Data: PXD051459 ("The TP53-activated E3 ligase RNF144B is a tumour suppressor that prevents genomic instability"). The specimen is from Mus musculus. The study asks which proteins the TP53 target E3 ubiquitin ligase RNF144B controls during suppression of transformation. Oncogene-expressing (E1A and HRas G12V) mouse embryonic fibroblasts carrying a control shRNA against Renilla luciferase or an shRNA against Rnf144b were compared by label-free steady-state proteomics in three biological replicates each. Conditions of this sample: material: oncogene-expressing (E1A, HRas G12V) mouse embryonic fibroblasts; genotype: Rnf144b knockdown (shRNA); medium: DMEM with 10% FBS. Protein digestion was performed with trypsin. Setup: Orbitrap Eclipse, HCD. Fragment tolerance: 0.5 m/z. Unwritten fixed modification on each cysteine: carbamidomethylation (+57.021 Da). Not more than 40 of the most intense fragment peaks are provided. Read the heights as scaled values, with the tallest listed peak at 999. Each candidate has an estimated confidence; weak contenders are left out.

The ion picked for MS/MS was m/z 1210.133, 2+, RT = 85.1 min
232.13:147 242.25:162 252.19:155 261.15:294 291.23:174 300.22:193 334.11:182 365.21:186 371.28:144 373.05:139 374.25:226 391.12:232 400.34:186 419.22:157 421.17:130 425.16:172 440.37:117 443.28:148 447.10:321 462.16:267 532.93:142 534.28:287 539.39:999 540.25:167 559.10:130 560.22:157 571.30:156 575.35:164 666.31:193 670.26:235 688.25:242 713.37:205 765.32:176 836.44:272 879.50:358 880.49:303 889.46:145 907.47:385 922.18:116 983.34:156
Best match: LDAFLQPVSSLGPSQPQDPAPVR
Match confidence: 90%
Elemental formula: C108H171N29O34
Bonds covered: 7 of 22
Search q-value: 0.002
From protein: DNA mismatch repair protein Mlh1 (Mlh1, Q9JK91)
Neutral mass: 2418.251 Da
Order not fixed by the main ion series: L1-A3, P7-Q15, P16-D18, P19-A20, P21-R23
Matched peaks: 300.22 -> b3, 371.28 -> y3, 419.22 -> a4, 447.10 -> b4, 539.39 -> y5, 540.25 -> y5+i, 560.22 -> b5, 688.25 -> b6, 879.50 -> y8